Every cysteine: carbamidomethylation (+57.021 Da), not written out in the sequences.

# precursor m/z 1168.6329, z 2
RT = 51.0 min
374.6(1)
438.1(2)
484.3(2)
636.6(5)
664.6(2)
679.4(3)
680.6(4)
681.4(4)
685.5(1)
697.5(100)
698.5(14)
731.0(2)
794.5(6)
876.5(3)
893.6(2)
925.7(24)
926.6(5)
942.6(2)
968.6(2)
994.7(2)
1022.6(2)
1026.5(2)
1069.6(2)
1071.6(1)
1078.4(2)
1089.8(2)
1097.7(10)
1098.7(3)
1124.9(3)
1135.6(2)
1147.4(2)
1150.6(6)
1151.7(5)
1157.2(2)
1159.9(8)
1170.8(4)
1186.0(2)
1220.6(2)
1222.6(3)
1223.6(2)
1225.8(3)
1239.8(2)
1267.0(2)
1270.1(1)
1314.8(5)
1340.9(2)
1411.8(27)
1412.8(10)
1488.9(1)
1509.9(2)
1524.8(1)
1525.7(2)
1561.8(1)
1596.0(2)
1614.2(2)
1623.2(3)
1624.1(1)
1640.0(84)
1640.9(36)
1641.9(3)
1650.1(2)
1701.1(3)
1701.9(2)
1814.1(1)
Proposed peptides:
1. GRPVLISSTGEQADLDGPVLVGR [highly likely]
Formula: C100H170N30O34; Calculated monoisotopic mass: 2335.2496 Da; Error: +0.7 ppm; Intensity explained: 78%; From protein: FHA domain-containing protein (L860_06325, A0A9X5LU58); Location: 272-294; Protein's organism: Cutibacterium granulosum; Stretches of unproven order: G1-I6, S7-E11, A13-D14, L15-D16, G17-R23
Fragment annotation: 697.5 y7, 925.7 y9, 1701.1 y17, 636.6 b6, 1097.7 b11, 1225.8 b12, 1411.8 b14, 1640.0 b16, 680.6 y7-NH3, 794.5 y8-H2O, 1596.0 y16-H2O, 893.6 b9-H2O, 1159.9 precursor-H2O++, 698.5 y7 13C, 926.6 y9 13C, 1098.7 b11 13C, 1412.8 b14 13C, 1640.9 b16 13C, 1701.9 y17 13C

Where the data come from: The sample originates from Cutibacterium granulosum DSM 20700. Digestion of the proteins employed trypsin. Recorded with CID fragmentation (instrument: Orbitrap Fusion Lumos). The fragment scans are low resolution (about ±0.5 m/z).